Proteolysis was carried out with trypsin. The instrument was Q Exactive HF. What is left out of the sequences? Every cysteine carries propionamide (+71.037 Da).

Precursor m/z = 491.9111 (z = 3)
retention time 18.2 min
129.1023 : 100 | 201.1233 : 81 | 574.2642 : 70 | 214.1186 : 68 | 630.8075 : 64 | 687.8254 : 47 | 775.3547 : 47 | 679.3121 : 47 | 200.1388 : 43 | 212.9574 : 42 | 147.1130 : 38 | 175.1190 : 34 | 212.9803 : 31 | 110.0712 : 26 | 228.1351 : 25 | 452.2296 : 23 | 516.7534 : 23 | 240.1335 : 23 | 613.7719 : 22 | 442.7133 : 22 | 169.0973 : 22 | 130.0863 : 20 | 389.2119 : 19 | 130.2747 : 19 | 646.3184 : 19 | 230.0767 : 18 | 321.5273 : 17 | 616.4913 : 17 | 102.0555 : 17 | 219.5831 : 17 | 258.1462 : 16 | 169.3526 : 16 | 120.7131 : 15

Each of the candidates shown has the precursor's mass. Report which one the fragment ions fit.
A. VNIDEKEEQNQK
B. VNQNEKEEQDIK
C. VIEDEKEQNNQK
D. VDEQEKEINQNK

Answer: A
How many b and y ions does each candidate match? 10 for A, 4 for B, 3 for C and 3 for D.

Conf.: 0.99
Labelled peaks: Imm-E (102.06), y1-H2O (129.10), y1-NH3 (130.09), y1 (147.11), NI-CO internal (200.14), b2 (214.12), NI internal (228.14), y2-NH3 (258.15), y3 (389.21), y7++ (452.23), y8++ (516.75), y9++ (574.26), y10++ (630.81), y5 (646.32), y11-NH3++ (679.31), y11++ (687.83), y6 (775.35)